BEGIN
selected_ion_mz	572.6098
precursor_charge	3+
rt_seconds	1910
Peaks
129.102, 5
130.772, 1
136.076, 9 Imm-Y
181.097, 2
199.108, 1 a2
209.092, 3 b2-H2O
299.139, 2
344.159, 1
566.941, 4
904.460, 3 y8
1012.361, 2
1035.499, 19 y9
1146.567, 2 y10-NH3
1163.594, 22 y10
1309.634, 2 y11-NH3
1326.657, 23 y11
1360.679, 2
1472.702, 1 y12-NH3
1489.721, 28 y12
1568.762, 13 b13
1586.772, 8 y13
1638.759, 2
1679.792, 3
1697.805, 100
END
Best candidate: EPYYKMQTRAGSRE
Conf.: 0.99
Competing matches: none found
Modified residues: none
Chemical formula: C73H114N22O24S
Calculated monoisotopic mass: 1714.8097 Da
Precursor error: -1.2 ppm
Backbone bonds with an ion: 7 of 13
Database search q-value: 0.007
Protein match: Complement C1r subcomponent (C1R, P00736)
Residues: 408-421
Taxon: Homo sapiens
Precursor neutral mass: 1714.808 Da

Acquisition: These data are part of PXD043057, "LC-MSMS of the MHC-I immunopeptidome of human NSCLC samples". This one is from Homo sapiens. Sample details: material: lung tumor tissue; clinical group: non-small cell lung carcinoma; extract: MHC class I immunoprecipitation (W6/32), eluted peptides. Enzyme field: none; sample not digested. Instrument of acquisition: orbitrap.